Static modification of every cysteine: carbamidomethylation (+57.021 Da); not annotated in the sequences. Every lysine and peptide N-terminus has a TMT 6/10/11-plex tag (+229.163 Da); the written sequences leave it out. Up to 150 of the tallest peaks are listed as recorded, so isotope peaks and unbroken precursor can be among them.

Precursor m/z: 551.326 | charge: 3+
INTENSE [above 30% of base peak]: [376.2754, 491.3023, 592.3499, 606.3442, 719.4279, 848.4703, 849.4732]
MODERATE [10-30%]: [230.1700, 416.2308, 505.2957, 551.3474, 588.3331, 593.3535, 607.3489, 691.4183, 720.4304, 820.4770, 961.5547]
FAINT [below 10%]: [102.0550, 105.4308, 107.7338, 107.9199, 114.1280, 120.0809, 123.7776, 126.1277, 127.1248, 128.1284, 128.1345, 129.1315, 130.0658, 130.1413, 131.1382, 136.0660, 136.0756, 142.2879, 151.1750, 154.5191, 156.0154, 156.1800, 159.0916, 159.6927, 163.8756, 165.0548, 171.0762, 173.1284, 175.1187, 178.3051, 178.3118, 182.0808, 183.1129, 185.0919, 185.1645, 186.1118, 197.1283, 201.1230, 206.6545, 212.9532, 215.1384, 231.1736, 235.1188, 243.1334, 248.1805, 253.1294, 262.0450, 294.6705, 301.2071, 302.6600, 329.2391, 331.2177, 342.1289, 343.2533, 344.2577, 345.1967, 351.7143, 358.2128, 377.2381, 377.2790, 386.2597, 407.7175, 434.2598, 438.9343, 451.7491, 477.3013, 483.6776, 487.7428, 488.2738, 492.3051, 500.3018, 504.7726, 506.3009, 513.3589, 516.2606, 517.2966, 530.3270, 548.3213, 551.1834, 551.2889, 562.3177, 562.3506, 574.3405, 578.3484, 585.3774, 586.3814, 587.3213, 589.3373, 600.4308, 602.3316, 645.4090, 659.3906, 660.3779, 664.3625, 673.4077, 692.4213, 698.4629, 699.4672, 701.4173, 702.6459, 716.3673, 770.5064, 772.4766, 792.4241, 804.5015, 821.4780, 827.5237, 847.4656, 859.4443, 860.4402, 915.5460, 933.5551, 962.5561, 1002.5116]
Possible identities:
  FGATLEIVTDK | very strong
Chemical formula: C70[13C]8H128N14[15N]2O22
Organism: Mus musculus
Observed mass: 1650.956 Da
Stretches of unproven order: none
Annotation: 102.0550 immonium E, 120.0809 immonium F, 126.1277 reporter, 127.1248 reporter, 128.1284 reporter, 128.1345 reporter, 129.1315 reporter, 130.1413 reporter, 131.1382 reporter, 173.1284 int(VT-CO), 183.1129 int(VT-H2O), 197.1283 int(TL-H2O), 201.1230 int(VT), 215.1384 int(TL), 230.1700 cleaved tag, 231.1736 cleaved tag isotope, 243.1334 int(LE), 376.2754 y(1), 377.2381 b(1), 377.2790 y(1) isotope, 434.2598 b(2), 477.3013 a(3), 491.3023 y(2), 492.3051 y(2) isotope, 505.2957 b(3), 506.3009 b(3) isotope, 574.3405 y(8)++, 578.3484 a(4), 588.3331 b(4)-H2O, 589.3373 b(4)-H2O isotope, 592.3499 y(3), 593.3535 y(3) isotope, 606.3442 b(4), 607.3489 b(4) isotope, 673.4077 y(4)-H2O, 691.4183 y(4), 692.4213 y(4) isotope, 701.4173 b(5)-H2O, 719.4279 b(5), 720.4304 b(5) isotope, 804.5015 y(5), 820.4770 a(6), 821.4780 a(6) isotope, 848.4703 b(6), 849.4732 b(6) isotope, 933.5551 a(7), 961.5547 b(7), 962.5561 b(7) isotope

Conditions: Origin (species): Mus musculus. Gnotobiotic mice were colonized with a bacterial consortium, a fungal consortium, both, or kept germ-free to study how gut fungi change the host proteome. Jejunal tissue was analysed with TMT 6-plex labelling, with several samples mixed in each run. Recorded for this sample: material: jejunal tissue. The sample was digested using trypsin. Fragmentation was carried out by HCD, with Orbitrap Fusion Lumos as the instrument.